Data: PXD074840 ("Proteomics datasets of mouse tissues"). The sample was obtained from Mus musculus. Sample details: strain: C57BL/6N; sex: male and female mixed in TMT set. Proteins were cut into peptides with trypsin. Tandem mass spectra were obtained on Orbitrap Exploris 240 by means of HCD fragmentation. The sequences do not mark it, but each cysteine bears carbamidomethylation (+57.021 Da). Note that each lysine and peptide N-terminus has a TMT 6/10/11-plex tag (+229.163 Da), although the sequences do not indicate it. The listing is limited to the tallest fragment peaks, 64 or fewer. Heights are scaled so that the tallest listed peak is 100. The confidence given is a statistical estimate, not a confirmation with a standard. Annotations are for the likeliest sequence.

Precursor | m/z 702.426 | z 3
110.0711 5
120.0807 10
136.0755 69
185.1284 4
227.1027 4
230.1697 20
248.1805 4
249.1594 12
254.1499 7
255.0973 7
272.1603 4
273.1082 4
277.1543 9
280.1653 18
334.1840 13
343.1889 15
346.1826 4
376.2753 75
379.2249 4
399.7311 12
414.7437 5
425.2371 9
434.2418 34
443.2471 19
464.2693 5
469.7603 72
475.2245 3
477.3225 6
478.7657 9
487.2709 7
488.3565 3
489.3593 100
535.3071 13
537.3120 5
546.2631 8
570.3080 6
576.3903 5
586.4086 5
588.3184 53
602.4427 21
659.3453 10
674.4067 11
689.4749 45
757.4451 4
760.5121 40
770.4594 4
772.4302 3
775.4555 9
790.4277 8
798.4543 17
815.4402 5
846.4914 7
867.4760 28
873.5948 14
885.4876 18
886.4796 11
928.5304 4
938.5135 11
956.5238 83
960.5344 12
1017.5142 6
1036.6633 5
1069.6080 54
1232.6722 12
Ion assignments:
376.2753,y1 +K
489.3593,y2 +I
602.4427,y3 +L
689.4749,y4 +S
760.5121,y5 +A
873.5948,y6 +L
1036.6633,y7 +Y
487.2709,b2 +EQ
588.3184,b3 +T
798.4543,b5 +PL
885.4876,b6 +S
956.5238,b7 +A
1069.6080,b8 +L
1232.6722,b9 +Y
570.3080,b3-H2O
867.4760,b6-H2O
938.5135,b7-H2O
770.4594,a5
928.5304,a7
185.1284,int(AL)
249.1594,int(LY-CO)
254.1499,int(LSA-H2O)
272.1603,int(LSA)
277.1543,int(LY)
136.0755,imm. Y
230.1697,whole tag
Rank 1: EQTPLSALYLASLIK
Est. probability: 0.99
Mods: only the fixed ones | Formula: C92[13C]8H167N19[15N]2O27 | Bond coverage: 12 of 14 | Protein match: Aldehyde dehydrogenase X, mitochondrial (Aldh1b1, Q9CZS1) | Organism: Mus musculus | Order not shown by the fragments: E1-Q2, P4-L5